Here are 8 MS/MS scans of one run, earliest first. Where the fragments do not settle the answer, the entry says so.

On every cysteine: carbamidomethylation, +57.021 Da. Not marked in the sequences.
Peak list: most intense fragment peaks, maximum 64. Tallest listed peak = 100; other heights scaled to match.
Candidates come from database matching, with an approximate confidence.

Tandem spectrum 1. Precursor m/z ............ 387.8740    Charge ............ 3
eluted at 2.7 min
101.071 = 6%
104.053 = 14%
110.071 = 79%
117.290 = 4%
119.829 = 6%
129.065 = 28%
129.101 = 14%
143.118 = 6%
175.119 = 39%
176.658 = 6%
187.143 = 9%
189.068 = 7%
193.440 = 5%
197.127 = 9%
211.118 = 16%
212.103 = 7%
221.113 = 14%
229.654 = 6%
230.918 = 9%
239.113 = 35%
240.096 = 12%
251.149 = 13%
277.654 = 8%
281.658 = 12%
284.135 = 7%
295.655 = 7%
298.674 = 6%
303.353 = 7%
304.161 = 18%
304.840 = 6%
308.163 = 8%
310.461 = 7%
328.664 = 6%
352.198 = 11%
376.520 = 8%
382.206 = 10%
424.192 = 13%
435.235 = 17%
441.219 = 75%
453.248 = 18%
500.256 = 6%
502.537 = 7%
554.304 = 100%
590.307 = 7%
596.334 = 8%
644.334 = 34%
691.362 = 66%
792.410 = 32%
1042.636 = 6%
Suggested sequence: QQITHLHER (0.99)
Formula: C49H80N18O15
Measured neutral mass: 1160.600 Da
Peak annotations: 101.071 a1, 110.071 imm. H, 175.119 y1, 221.113 y3 2+, 239.113 b2-H2O, 240.096 b2-NH3, 251.149 internal HL, 277.654 y4 2+, 295.655 b5-H2O 2+, 304.161 y2, 352.198 b3-H2O, 424.192 y3-NH3, 441.219 y3, 453.248 y7 2+, 554.304 y4, 590.307 b5-H2O, 691.362 y5, 792.410 y6

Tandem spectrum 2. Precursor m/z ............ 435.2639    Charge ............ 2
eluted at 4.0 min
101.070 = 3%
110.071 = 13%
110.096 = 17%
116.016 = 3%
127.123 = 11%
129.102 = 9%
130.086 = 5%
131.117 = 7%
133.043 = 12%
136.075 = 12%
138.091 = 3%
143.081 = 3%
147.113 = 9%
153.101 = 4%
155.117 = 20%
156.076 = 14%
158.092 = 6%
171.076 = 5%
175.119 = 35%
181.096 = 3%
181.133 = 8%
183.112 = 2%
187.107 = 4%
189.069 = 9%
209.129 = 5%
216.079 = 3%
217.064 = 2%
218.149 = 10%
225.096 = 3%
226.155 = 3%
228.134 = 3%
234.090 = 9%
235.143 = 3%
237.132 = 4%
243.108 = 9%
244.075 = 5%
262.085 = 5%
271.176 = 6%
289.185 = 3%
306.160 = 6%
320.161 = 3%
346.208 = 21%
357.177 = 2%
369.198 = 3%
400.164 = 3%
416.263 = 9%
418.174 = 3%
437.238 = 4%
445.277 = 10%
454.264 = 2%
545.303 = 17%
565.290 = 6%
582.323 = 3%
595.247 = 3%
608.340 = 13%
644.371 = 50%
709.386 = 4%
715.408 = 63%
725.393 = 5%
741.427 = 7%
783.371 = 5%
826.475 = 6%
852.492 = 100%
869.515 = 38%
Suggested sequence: KPVEQLR (0.60) / KVPEQLR (0.15)
Two adjacent residues could be the other way round.
Measured neutral mass: 868.513 Da
Peak annotations (top candidate): 101.070 imm. Q, 158.092 y1-NH3, 175.119 y1, 209.129 b2-NH3, 226.155 b2, 271.176 y2-NH3, 357.177 internal VEQ, 416.263 y3, 437.238 b4-NH3, 454.264 b4, 545.303 y4, 565.290 b5-NH3, 582.323 b5, 644.371 y5, 741.427 y6, 869.515 prec

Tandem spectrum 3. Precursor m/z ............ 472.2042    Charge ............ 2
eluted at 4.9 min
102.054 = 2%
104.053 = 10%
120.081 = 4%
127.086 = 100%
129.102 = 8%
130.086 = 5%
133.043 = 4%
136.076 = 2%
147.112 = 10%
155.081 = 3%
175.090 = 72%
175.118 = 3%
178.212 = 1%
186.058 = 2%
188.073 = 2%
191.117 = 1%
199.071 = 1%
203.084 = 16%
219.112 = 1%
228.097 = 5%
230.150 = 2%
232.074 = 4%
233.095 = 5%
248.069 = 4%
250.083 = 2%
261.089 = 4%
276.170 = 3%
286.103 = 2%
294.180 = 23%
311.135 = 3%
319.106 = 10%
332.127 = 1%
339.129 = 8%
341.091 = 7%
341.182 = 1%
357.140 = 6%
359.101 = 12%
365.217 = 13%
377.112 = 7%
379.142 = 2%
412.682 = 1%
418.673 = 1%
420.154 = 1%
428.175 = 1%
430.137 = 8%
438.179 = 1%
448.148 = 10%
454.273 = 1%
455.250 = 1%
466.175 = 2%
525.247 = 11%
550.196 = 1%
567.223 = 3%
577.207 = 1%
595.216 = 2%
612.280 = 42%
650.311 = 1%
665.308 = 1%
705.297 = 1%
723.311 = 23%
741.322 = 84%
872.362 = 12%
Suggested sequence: AMESCAFK (0.99)
Formula: C39H62N10O13S2
Measured neutral mass: 942.394 Da
Peak annotations: 102.054 imm. E, 104.053 imm. M, 120.081 imm. F, 129.102 y1-H2O, 130.086 y1-NH3, 133.043 imm. C(cam), 147.112 y1, 175.090 a2, 191.117 internal AF-CO, 203.084 b2, 219.112 internal AF, 232.074 internal CA, 233.095 internal ME-CO, 248.069 internal SC, 261.089 internal ME, 276.170 y2-H2O, 294.180 y2, 319.106 internal SCA, 332.127 b3, 359.101 internal ESC-H2O, 365.217 y3, 377.112 internal ESC, 379.142 internal CAF, 428.175 y7-NH3 2+, 448.148 internal ESCA, 466.175 internal SCAF, 525.247 y4, 612.280 y5, 723.311 y6-H2O, 741.322 y6, 872.362 y7

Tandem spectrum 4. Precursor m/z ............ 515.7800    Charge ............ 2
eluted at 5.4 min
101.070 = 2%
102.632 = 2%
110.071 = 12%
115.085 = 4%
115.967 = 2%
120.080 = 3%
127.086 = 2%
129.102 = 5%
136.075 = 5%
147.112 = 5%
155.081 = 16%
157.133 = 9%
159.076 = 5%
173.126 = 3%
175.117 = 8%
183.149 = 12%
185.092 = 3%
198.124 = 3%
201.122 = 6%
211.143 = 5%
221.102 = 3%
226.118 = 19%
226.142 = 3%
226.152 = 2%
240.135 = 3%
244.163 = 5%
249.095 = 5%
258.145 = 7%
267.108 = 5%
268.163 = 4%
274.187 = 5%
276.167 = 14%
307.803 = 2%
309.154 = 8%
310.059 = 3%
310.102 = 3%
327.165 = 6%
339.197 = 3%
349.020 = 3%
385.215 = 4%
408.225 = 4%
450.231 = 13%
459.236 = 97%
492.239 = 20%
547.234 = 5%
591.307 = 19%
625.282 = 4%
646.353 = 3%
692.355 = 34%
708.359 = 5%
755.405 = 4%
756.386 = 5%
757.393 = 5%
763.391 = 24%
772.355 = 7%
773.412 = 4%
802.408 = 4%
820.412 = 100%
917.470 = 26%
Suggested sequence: LPGATVSETR (0.99)
Formula: C43H75N13O16
Measured neutral mass: 1029.545 Da
Peak annotations: 127.086 internal PG-CO, 155.081 internal PG, 173.126 internal TV-CO, 175.117 y1, 183.149 a2, 201.122 internal TV, 211.143 b2, 226.118 internal PGA, 268.163 b3, 276.167 y2, 327.165 internal PGAT, 339.197 b4, 450.231 y9-H2O 2+, 459.236 y9 2+, 492.239 y4, 591.307 y5, 692.355 y6, 763.391 y7, 802.408 y8-H2O, 820.412 y8, 917.470 y9

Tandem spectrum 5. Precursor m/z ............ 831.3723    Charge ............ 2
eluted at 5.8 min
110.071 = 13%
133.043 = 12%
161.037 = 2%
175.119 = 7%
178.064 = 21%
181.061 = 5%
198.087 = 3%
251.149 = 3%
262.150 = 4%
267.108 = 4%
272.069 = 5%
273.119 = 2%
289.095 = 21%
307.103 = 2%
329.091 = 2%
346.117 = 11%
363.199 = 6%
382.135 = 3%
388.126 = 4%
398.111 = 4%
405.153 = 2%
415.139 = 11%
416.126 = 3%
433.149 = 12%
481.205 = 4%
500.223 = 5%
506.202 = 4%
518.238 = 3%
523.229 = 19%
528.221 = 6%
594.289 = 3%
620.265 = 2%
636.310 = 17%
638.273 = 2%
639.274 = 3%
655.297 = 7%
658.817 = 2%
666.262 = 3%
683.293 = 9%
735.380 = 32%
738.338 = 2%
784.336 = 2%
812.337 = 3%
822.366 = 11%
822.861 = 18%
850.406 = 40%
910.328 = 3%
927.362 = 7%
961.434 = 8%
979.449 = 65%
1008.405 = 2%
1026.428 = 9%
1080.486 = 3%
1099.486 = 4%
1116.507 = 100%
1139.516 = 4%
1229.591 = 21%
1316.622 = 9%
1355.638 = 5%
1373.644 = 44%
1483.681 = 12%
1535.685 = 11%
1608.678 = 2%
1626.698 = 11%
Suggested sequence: CQGSLHEDVICTSR (0.99)
Formula: C65H108N22O25S2
Measured neutral mass: 1660.730 Da
Peak annotations: 110.071 imm. H, 133.043 a1, 175.119 y1, 251.149 internal LH, 262.150 y2, 267.108 internal HE, 272.069 b2-NH3, 273.119 internal QGS, 289.095 b2, 329.091 b3-NH3, 346.117 b3, 363.199 y3, 382.135 internal HED, 405.153 a4, 415.139 b4-H2O, 416.126 b4-NH3, 433.149 b4, 481.205 internal HEDV, 506.202 y4-NH3, 523.229 y4, 528.221 b5-H2O, 636.310 y5, 655.297 a6, 658.817 y11 2+, 666.262 b6-NH3, 683.293 b6, 735.380 y6, 784.336 a7, 812.337 b7, 822.366 prec-H2O 2+, 822.861 prec-NH3 2+, 850.406 y7, 910.328 b8-NH3, 927.362 b8, 961.434 y8-H2O, 979.449 y8, 1026.428 b9, 1099.486 y9-NH3, 1116.507 y9, 1139.516 b10, 1229.591 y10, 1316.622 y11, 1355.638 y12-H2O, 1373.644 y12, 1483.681 y13-H2O

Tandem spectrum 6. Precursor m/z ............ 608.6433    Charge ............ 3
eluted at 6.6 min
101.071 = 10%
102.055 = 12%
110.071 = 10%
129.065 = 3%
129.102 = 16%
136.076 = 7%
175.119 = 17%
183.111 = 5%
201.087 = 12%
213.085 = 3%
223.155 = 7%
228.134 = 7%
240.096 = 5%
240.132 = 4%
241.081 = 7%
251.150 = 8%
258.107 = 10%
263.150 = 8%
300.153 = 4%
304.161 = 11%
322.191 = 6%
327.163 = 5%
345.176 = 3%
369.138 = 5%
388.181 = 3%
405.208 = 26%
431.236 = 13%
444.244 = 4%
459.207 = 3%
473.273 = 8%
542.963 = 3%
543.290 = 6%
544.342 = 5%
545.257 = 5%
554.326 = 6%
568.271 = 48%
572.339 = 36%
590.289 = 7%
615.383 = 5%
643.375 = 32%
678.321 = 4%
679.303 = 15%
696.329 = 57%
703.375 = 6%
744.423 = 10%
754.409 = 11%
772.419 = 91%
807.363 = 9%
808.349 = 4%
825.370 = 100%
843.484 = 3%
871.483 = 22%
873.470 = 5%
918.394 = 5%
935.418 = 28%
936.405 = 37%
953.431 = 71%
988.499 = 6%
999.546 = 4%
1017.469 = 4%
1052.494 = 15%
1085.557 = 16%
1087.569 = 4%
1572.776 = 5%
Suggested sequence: KVSASVAEVQEQYTER (0.99)
Formula: C77H126N22O29
Measured neutral mass: 1822.908 Da
Peak annotations: 101.071 imm. Q, 102.055 imm. E, 136.076 imm. Y, 175.119 y1, 201.087 internal AE, 228.134 b5-H2O 2+, 240.096 internal QE-H2O, 258.107 internal QE, 300.153 internal VAE, 304.161 y2, 322.191 b7 2+, 345.176 internal VSAS, 388.181 y3-NH3, 405.208 y3, 473.273 b5, 544.342 a6, 554.326 b6-H2O, 568.271 y4, 572.339 b6, 615.383 a7, 643.375 b7, 678.321 y5-H2O, 679.303 y5-NH3, 696.329 y5, 744.423 a8, 754.409 b8-H2O, 772.419 b8, 807.363 y6-H2O, 808.349 y6-NH3, 825.370 y6, 871.483 b9, 935.418 y7-H2O, 936.405 y7-NH3, 953.431 y7, 999.546 b10, 1052.494 y8

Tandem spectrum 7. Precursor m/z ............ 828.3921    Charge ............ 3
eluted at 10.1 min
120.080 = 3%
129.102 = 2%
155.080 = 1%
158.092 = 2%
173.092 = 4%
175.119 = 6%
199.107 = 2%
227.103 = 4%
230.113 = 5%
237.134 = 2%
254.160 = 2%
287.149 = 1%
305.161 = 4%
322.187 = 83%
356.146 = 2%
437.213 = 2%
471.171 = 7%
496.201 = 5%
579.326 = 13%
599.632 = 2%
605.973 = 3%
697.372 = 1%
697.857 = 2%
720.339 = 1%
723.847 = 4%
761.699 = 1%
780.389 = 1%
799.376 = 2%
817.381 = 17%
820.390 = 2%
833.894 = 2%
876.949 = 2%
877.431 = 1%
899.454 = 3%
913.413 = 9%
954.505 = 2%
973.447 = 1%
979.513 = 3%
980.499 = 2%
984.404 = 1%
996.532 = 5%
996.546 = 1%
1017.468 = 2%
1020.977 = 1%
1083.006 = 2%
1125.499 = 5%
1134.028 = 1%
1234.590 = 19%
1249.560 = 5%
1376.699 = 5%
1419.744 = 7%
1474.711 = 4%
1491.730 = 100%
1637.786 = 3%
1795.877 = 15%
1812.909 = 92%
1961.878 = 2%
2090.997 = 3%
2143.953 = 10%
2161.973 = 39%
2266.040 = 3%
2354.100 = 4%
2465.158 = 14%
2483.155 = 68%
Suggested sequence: EAPEEDPRLPDNFRPPGEDFR (0.99)
Formula: C108H159N31O37
Measured neutral mass: 2482.154 Da
Peak annotations: 120.080 imm. F, 155.080 internal PG, 158.092 y1-NH3, 173.092 a2, 175.119 y1, 199.107 internal PE-CO, 227.103 internal PE, 254.160 internal PR, 305.161 y2-NH3, 322.187 y2, 356.146 internal PEE, 437.213 y3, 471.171 internal PEED, 496.201 internal PPGED, 579.326 internal PRLPD, 720.339 y6, 723.847 y12 2+, 761.699 y19 3+, 780.389 y13 2+, 799.376 y7-H2O, 817.381 y7, 833.894 b14 2+, 1234.590 y10, 1249.560 b11, 1795.877 y15-NH3, 1812.909 y15, 2143.953 b19-H2O, 2161.973 b19, 2266.040 y19-NH3, 2354.100 y20, 2483.155 prec

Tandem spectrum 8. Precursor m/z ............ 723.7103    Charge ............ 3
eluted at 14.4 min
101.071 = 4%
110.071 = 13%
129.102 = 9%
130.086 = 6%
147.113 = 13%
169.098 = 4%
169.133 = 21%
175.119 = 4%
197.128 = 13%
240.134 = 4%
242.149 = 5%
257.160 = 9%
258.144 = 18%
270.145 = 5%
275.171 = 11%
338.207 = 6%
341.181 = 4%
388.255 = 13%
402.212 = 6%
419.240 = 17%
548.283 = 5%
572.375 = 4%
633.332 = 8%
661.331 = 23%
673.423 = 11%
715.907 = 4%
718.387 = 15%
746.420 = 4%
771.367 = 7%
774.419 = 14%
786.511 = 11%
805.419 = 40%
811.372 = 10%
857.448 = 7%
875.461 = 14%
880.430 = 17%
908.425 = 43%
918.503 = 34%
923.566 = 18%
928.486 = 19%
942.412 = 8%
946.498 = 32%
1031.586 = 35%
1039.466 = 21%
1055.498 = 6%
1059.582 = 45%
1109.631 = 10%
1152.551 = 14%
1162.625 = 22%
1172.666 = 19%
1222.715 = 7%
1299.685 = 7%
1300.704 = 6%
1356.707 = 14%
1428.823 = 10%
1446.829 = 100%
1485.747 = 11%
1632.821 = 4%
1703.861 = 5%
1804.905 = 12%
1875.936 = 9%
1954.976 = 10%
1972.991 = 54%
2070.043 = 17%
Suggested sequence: VPPATAFEGHMLLSGLEPFR (0.99)
Formula: C100H153N25O27S
Measured neutral mass: 2168.109 Da
Peak annotations: 110.071 imm. H, 169.133 a2, 175.119 y1, 197.128 b2, 240.134 internal LSG-H2O, 258.144 internal LSG, 270.145 internal PAT, 341.181 internal PATA, 402.212 y3-NH3, 419.240 y3, 548.283 y4, 718.387 y6, 805.419 y7, 918.503 y8, 1031.586 y9, 1162.625 y10, 1299.685 y11, 1356.707 y12, 1485.747 y13, 1632.821 y14, 1703.861 y15, 1804.905 y16, 1875.936 y17, 1954.976 y18-H2O, 1972.991 y18, 2070.043 y19

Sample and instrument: Digestion of the proteins employed trypsin. What were the spectra measured on? Orbitrap Fusion Lumos.